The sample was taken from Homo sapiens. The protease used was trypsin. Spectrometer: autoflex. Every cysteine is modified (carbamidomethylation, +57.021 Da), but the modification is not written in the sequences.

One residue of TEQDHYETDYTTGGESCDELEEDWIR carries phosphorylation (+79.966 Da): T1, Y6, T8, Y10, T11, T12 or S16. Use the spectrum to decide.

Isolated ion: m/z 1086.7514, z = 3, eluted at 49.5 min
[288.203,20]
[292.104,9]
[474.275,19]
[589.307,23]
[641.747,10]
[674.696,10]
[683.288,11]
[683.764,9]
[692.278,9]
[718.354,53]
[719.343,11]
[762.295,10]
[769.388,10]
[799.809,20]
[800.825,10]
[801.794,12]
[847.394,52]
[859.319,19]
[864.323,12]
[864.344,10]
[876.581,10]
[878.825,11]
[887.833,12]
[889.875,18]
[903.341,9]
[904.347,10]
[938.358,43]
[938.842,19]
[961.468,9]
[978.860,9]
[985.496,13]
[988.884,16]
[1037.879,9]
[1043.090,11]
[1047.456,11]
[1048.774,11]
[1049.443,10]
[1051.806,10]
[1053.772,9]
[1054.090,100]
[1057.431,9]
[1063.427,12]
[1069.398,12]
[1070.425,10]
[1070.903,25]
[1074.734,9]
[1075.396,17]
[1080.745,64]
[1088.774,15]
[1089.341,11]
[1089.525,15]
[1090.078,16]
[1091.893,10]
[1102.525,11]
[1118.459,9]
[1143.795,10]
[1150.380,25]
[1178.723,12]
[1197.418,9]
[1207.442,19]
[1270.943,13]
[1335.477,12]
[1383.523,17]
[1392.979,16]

A modification at S16 accounts for b14^2 at 799.809, y13^2 at 859.319 and y14^2 at 887.833, whereas one at T12 does not. The site that agrees with b14^2 at 799.809, y13^2 at 859.319 and y15^2 at 938.358 is S16 and not T11. Ion evidence (b14^2 at 799.809, y13^2 at 859.319 and y15^2 at 938.358) fits S16, not Y10. Site = S16; peptide = TEQDHYETDYTTGGES(+79.97)CDELEEDWIR.

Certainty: 90%
Next best: TEQDHYETDYTT(+79.97)GGESCDELEEDWIR, probability 5%
Peak assignments (top candidate):
1054.090,prec-H3PO4^3
1080.745,prec-H2O^3
718.354,y5
847.394,y6
938.358,y15^2
589.307,y4
799.809,b14^2
288.203,y2
859.319,y13^2
474.275,y3
938.842,b16-H2O^2
1383.523,b11
988.884,y16^2
1392.979,b23^2
1089.525,y8
1270.943,b21^2
1335.477,b22^2
887.833,y14^2
878.825,y14-H2O^2
641.747,b10^2
864.344,b15^2
762.295,b13-H2O^2
904.347,b7+i
1070.425,y17^2
1197.418,b20-H2O^2
903.341,b7
683.764,b11-NH3^2
692.278,b11^2
978.860,b17-H3PO4^2